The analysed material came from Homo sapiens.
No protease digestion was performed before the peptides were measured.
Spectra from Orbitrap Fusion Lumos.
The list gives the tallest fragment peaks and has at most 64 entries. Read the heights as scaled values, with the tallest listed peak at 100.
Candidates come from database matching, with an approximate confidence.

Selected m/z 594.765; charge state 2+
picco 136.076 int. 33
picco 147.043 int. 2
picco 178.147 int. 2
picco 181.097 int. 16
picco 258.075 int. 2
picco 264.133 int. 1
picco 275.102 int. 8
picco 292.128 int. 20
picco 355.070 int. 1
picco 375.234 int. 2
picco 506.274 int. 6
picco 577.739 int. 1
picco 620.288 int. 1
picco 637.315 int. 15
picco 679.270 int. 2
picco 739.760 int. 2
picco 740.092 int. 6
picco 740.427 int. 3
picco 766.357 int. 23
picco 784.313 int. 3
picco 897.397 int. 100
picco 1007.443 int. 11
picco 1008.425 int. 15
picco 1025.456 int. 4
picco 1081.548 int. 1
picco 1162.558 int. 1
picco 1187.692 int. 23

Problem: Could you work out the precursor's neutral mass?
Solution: The m/z less the proton mass (1.00728), all multiplied by 2, is 1187.515 Da.

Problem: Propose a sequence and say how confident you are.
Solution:
#1 YQMEMMRSL (prob. 99%)

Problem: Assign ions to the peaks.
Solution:
m/z 897.397: y7
m/z 136.076: Imm-Y
m/z 766.357: y6
m/z 292.128: b2
m/z 637.315: y5
m/z 1008.425: y8-NH3
m/z 1007.443: y8-H2O
m/z 275.102: b2-NH3
m/z 506.274: y4
m/z 1025.456: y8
m/z 375.234: y3
m/z 264.133: a2
m/z 620.288: y5-NH3

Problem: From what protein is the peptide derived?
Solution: Eukaryotic translation initiation factor 3 subunit H (EIF3H, O15372), residues 99 to 107.

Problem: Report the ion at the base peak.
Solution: At m/z 897.397 the ion is y7, which denotes the last 7 residues (MEMMRSL), charge 1+.